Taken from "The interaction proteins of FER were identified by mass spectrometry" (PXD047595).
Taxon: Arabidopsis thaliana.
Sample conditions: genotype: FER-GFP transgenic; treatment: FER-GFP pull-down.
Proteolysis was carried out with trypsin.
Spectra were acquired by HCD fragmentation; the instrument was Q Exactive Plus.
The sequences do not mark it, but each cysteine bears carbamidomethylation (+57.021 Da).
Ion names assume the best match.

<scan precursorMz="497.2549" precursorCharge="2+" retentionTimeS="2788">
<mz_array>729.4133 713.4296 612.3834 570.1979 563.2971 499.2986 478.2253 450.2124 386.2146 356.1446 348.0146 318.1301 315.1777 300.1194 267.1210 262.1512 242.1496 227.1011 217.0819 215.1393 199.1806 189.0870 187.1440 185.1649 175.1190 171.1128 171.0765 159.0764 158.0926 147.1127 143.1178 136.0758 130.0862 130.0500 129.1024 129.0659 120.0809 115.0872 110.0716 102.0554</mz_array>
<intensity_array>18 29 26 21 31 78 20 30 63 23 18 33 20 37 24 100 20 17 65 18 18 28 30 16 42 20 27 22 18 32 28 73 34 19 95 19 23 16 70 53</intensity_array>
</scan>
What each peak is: y1-NH3 = 158.0926; y1 = 175.1190; a2 = 189.0870; b2 = 217.0819; internal-LAG = 242.1496; b3-H2O = 300.1194; y3-CH4SO = 315.1777; b3 = 318.1301; y4-CH4SO = 386.2146; y4 = 450.2124; y5-CH4SO = 499.2986; y5 = 563.2971; y6-CH4SO = 612.3834; y7-CH4SO = 713.4296
Proposed peptide: TDTLLAGM(+15.99)R
ID confidence: almost certain
Other candidates: none
Calculated monoisotopic mass: 992.4961 Da
Error: -0.8 ppm
Matched intensity: 38%
Backbone bonds with an ion: 5 of 8
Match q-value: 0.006
Observed mass: 992.495 Da
Residues whose order the peaks leave open: T1-D2, A6-M8